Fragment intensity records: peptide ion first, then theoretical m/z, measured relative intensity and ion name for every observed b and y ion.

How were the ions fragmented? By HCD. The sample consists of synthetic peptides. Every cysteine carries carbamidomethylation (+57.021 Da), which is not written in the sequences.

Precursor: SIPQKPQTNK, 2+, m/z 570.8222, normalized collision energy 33
147.11 3 y1
201.12 6 b2
261.16 2 y2
362.20 3 y3
422.24 2 y7(2+)
470.76 100 y8(2+)
527.31 1 y9(2+)
587.31 34 y5
715.41 19 y6
843.47 6 y7
940.52 44 y8

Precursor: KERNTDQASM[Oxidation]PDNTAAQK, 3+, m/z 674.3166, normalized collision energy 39
147.11 26 y1
258.14 21 b2
275.17 8 y2
346.21 18 y3
417.25 14 y4
422.71 27 y8(2+)
472.23 14 b8(2+)
515.75 17 b9(2+)
518.29 12 y5
632.34 23 y6
744.36 39 b6
747.36 11 y7
844.42 100 y8
872.42 17 b7

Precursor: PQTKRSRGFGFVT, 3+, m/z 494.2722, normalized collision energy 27
120.07 36 y1
219.13 4 y2
226.12 2 b2
427.75 1 b7(2+)
455.26 2 b4
456.26 1 b8(2+)
529.80 1 b9(2+)
558.31 5 b10(2+)
577.83 1 y10(2+)
628.35 6 y11(2+)
631.84 100 b11(2+)
681.38 74 b12(2+)
692.38 6 y12(2+)
698.39 1 b6

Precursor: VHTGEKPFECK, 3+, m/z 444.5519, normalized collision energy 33
147.11 30 y1
237.13 100 b2
307.14 61 y2
338.18 15 b3
340.66 53 y5(2+)
436.19 16 y3
497.74 21 y8(2+)
548.26 42 y9(2+)
583.25 32 y4
680.31 78 y5

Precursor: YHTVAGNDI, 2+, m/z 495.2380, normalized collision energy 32
132.10 100 y1
247.13 24 y2
301.13 73 b2
372.18 11 b7(2+)
402.18 41 b3
429.69 5 b8(2+)
501.25 18 b4
572.28 34 b5
629.30 18 b6
743.35 12 b7
858.37 33 b8

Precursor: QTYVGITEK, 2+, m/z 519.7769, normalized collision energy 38
147.11 73 y1
230.11 12 b2
276.16 23 y2
377.20 72 y3
490.29 11 y4
547.31 100 y5
646.38 33 y6
809.44 20 y7
910.49 6 y8

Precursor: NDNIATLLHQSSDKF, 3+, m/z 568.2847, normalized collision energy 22
166.09 100 y1
230.08 30 b2
344.12 16 b3
457.20 11 b4
481.24 8 y8(2+)
537.78 10 y9(2+)
588.31 26 y10(2+)
623.82 89 y11(2+)
680.37 22 y12(2+)
737.39 37 y13(2+)
769.38 45 b14(2+)
794.90 13 y14(2+)

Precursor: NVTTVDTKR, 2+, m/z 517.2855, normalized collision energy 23
175.12 3 y1
214.12 37 b2
303.21 1 y2
315.17 6 b3
404.26 5 y3
410.73 36 y7(2+)
460.26 7 y8(2+)
515.28 1 b5
519.29 12 y4
618.36 11 y5
630.31 2 b6
719.40 22 y6
820.45 100 y7

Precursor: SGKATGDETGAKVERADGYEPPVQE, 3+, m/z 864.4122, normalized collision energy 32
148.06 7 y1
273.16 12 b3
276.12 28 y2
344.19 24 b4
445.24 11 b5
472.24 12 y4
502.26 3 b6
552.27 18 b12(2+)
569.29 84 y5
617.29 10 b7
698.34 3 y6
746.33 5 b8
837.41 26 b17(2+)
847.38 4 b9
865.92 7 b18(2+)
947.45 17 b19(2+)
1011.97 100 b20(2+)
1060.50 23 b21(2+)
1103.53 3 b12
1109.02 13 b22(2+)
1158.56 35 b23(2+)

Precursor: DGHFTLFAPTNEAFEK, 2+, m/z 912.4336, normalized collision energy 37
147.11 10 y1
276.16 8 y2
310.11 100 b3
423.22 12 y3
457.18 18 b4
494.26 12 y4
558.23 18 b5
623.30 6 y5
665.81 2 b12(2+)
671.31 9 b6
737.35 6 y6
818.38 8 b7
838.39 2 y7
889.42 10 b8
935.45 26 y8
1006.48 9 y9
1153.55 5 y10
1266.64 1 y11
1367.68 2 y12